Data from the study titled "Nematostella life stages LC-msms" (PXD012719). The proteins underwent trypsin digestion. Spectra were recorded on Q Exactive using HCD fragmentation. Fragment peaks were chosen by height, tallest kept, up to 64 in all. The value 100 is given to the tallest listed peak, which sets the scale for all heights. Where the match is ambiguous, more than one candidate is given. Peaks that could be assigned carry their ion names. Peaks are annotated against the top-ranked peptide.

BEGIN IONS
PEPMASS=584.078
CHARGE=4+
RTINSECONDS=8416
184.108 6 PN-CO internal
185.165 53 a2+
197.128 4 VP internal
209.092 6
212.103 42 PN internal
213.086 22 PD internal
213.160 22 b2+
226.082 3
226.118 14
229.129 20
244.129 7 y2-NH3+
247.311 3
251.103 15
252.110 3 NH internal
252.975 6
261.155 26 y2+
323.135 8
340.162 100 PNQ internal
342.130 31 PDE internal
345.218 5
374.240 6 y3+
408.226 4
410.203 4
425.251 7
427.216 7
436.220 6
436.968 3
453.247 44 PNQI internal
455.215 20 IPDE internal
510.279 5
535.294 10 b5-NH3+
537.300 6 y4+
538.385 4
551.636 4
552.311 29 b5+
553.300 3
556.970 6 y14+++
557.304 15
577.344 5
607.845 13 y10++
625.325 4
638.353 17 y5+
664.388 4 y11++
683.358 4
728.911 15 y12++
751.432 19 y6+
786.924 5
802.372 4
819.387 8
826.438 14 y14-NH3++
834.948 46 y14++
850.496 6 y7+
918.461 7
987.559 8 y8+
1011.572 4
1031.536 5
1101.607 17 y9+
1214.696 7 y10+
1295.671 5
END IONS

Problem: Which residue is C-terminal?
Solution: Residue: lysine (K).

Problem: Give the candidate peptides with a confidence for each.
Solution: LVPNQIPDEIINHVITYLNK
Reliability: very strong, 99%

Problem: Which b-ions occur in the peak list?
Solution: b2 and b5.